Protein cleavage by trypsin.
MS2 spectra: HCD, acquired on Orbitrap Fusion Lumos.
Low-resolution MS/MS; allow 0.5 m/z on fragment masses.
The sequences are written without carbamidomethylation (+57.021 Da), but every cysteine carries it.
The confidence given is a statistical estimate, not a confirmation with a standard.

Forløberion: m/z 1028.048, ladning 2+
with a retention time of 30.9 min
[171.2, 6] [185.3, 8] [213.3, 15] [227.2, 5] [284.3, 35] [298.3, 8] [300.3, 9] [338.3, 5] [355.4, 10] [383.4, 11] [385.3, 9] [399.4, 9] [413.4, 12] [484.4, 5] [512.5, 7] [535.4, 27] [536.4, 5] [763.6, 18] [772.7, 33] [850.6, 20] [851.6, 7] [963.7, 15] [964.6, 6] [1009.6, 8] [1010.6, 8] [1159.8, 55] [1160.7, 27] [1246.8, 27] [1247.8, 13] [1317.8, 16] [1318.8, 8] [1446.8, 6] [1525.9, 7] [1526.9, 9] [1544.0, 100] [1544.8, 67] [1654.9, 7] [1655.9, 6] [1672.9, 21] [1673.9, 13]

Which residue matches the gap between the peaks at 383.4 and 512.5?
The gap equals 129.1 and corresponds to glutamate (E), which has a residue mass of 129.0.

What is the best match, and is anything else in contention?
IVAVEPEASPVLSGGNPGPHK
Reliability: 99%
Could also be: none found

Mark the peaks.
a2 = 185.3 | b2 = 213.3 | y2 or b3 = 284.3 | a4 = 355.4 | b4 = 383.4 | a5 = 484.4 | b5 = 512.5 | y5 = 535.4 | y5 13C = 536.4 | y8 = 763.6 | y16 2+ = 772.7 | y9 = 850.6 | y9 13C = 851.6 | y10 = 963.7 | y10 13C = 964.6 | y12 = 1159.8 | y12 13C = 1160.7 | y13 = 1246.8 | y13 13C = 1247.8 | y14 = 1317.8 | y14 13C = 1318.8 | y15 = 1446.8 | y16-H2O = 1525.9 | y16-NH3 = 1526.9 | y16 = 1544.0 | y16 13C = 1544.8 | y17-H2O = 1654.9 | y17 = 1672.9 | y17 13C = 1673.9

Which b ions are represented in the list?
b2, b4 and b5.

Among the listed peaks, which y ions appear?
y5, y8, y9, y10, y12, y13, y14, y15, y16 and y17.